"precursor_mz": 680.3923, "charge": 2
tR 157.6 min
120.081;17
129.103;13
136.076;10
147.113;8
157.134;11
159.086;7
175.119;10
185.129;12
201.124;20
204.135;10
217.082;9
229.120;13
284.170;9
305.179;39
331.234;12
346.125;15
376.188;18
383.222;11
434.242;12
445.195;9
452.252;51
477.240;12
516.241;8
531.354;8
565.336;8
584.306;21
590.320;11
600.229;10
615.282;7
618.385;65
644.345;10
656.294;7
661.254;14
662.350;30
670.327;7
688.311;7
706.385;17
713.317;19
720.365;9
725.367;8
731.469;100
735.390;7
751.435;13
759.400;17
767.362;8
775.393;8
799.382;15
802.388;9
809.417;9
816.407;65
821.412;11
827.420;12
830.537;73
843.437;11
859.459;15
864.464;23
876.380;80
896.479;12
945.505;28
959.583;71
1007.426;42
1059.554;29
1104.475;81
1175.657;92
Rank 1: LASEEVLSTVLAK
Probability: 0.99
Next best: n/a
Mods: none
Molecular formula: C60H106N14O21
Calculated monoisotopic mass: 1358.7657 Da
Precursor mass error: +3.2 ppm
Bond coverage: 8 of 12
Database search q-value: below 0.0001
Protein match: Putative beta-tubulin cofactor D (TGRH88_002270, A0A7J6KGR8)
Position in protein: 949-961
Organism: Toxoplasma gondii
Observed mass: 1358.770 Da
Annotated peaks:
120.081;17 none
129.103;13 y1-H2O
136.076;10 none
147.113;8 y1
157.134;11 a2
159.086;7 none
175.119;10 none
185.129;12 b2
201.124;20 y2-NH3
204.135;10 none
217.082;9 none
229.120;13 none
284.170;9 none
305.179;39 none
331.234;12 y3
346.125;15 SEE internal
376.188;18 none
383.222;11 none
434.242;12 none
445.195;9 SEEV internal
452.252;51 none
477.240;12 none
516.241;8 none
531.354;8 y5
565.336;8 none
584.306;21 none
590.320;11 none
600.229;10 none
615.282;7 none
618.385;65 y6
644.345;10 none
656.294;7 none
661.254;14 none
662.350;30 none
670.327;7 none
688.311;7 none
706.385;17 none
713.317;19 none
720.365;9 none
725.367;8 none
731.469;100 y7
735.390;7 none
751.435;13 none
759.400;17 none
767.362;8 none
775.393;8 none
799.382;15 none
802.388;9 none
809.417;9 none
816.407;65 none
821.412;11 none
827.420;12 none
830.537;73 y8
843.437;11 none
859.459;15 none
864.464;23 none
876.380;80 none
896.479;12 none
945.505;28 none
959.583;71 y9
1007.426;42 none
1059.554;29 none
1104.475;81 none
1175.657;92 y11

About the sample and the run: The study covers Homo sapiens and Toxoplasma gondii RH. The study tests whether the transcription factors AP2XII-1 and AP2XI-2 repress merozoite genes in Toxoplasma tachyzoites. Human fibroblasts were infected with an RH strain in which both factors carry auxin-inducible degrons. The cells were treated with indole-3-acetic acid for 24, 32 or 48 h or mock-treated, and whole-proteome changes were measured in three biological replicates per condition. Conditions of this sample: strain: RH AP2XII-1 mAID / AP2XI-2 mAID; material: infected human foreskin fibroblast cells; genotype: AP2XII-1 and AP2XI-2 conditional double knockdown (auxin-inducible degron); treatment: indole-3-acetic acid (AP2 depletion); time: 48 h; medium: DMEM with 10% fetal bovine serum. For digestion, trypsin was used. Instrument: Q Exactive HF.